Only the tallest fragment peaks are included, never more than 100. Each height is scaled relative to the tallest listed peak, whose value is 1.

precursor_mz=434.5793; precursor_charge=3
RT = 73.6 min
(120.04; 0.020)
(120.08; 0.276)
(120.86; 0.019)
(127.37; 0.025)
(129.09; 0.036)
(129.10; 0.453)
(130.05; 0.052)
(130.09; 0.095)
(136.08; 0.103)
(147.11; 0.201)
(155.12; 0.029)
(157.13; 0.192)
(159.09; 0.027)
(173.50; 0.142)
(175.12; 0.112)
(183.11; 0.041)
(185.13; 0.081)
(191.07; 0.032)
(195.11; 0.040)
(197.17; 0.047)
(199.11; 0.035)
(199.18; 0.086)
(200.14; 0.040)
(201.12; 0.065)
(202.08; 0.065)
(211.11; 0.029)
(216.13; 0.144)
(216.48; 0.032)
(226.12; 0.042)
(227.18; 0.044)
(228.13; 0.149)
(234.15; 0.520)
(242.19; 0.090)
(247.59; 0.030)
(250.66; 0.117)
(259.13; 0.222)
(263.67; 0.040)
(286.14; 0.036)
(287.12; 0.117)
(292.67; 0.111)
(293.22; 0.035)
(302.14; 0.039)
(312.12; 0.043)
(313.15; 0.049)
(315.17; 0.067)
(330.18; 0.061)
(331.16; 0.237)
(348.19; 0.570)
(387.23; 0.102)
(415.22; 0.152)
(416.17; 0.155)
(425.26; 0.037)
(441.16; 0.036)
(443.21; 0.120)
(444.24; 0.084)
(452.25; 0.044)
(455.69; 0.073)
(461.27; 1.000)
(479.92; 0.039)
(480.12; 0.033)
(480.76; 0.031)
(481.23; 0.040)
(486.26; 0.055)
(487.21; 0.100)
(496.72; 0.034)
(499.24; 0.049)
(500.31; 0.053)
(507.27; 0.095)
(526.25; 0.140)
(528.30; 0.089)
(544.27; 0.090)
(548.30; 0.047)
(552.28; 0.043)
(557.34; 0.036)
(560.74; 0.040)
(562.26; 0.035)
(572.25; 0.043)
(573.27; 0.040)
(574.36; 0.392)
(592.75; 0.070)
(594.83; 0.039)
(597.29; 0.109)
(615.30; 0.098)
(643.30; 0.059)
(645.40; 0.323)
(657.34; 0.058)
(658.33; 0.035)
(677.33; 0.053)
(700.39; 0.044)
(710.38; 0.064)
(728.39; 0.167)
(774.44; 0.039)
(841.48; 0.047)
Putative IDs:
1) LK(cm)DLEALLNSK 65%
2) none of these 35%
Neutral mass: 1300.716 Da
Peaks accounted for: 129.10 = y1-H2O | 130.09 = y1-NH3 | 147.11 = y1 | 157.13 = int AL-CO | 185.13 = int AL | 199.11 = b3-H2O²⁺ | 199.18 = int LL-CO | 200.14 = int LN-CO | 202.08 = int NS | 216.13 = y2-H2O | 227.18 = int LL | 228.13 = int LN | 234.15 = y2 | 302.14 = int K(cm)D | 315.17 = int LNS | 330.18 = y3-H2O | 331.16 = y3-NH3 | 348.19 = y3 | 387.23 = a3 | 415.22 = b3 | 444.24 = y4-NH3 | 461.27 = y4 | 500.31 = a4 | 528.30 = b4 | 544.27 = int K(cm)DLE | 557.34 = y5-NH3 | 574.36 = y5 | 594.83 = y10²⁺ | 645.40 = y6 | 657.34 = b5 | 700.39 = a6 | 710.38 = b6-H2O | 728.39 = b6 | 774.44 = y7 | 841.48 = b7

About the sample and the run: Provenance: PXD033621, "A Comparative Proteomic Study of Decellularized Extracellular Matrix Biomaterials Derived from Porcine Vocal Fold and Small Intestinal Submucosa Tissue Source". The origin of the sample is Sus scrofa. Sample details: material: vocal fold; treatment: decellularized. Digested with trypsin. The instrument was Orbitrap Fusion.